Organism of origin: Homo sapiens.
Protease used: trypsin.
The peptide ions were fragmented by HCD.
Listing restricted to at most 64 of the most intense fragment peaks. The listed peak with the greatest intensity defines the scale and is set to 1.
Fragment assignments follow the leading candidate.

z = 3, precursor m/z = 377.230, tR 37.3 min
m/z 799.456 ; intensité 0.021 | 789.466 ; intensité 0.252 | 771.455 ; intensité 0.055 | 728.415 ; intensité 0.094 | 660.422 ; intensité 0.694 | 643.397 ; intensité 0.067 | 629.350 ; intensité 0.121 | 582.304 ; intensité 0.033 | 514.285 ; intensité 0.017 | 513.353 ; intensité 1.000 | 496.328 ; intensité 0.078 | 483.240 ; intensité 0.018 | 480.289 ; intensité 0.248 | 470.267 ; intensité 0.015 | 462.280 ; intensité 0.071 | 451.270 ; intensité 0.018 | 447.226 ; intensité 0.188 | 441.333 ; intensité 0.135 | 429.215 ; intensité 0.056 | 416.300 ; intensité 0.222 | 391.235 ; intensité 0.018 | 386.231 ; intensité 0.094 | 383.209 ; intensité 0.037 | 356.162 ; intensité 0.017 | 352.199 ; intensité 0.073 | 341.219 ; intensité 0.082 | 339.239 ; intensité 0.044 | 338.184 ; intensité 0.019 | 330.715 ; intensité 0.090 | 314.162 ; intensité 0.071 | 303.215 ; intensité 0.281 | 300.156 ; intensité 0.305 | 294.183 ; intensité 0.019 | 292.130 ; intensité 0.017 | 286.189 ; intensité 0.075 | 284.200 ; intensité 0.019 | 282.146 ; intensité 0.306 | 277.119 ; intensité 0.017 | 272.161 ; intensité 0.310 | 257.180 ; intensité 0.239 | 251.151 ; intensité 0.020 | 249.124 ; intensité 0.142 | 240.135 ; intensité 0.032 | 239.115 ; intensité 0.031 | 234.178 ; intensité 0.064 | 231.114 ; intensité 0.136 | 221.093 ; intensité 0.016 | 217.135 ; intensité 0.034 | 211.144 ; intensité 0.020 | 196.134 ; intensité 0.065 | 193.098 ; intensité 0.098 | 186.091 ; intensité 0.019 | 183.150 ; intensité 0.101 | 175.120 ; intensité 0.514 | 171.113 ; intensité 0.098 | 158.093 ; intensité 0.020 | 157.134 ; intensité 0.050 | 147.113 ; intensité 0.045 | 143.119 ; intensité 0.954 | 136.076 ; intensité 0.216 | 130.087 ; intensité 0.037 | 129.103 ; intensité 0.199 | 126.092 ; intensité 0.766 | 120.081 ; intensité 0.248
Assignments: 120.08 (imm. F) | 158.09 (y1-NH3) | 171.11 (b3²⁺) | 175.12 (y1) | 183.15 (internal PI-CO) | 211.14 (internal PI) | 249.12 (internal EF-CO) | 257.18 (y4²⁺) | 277.12 (internal EF) | 286.19 (y2-NH3) | 303.22 (y2) | 330.72 (y5²⁺) | 339.24 (internal PIK) | 341.22 (b3) | 386.23 (y6-H2O²⁺) | 416.30 (y3) | 470.27 (b4) | 496.33 (y4-NH3) | 513.35 (y4) | 643.40 (y5-NH3) | 660.42 (y5) | 771.46 (y6-H2O) | 789.47 (y6)
Top hit: (ac)-GLKEFPIKR
Confidence: 0.55
Also possible: GLK(ac)EFPIKR, 0.40
Organism: Homo sapiens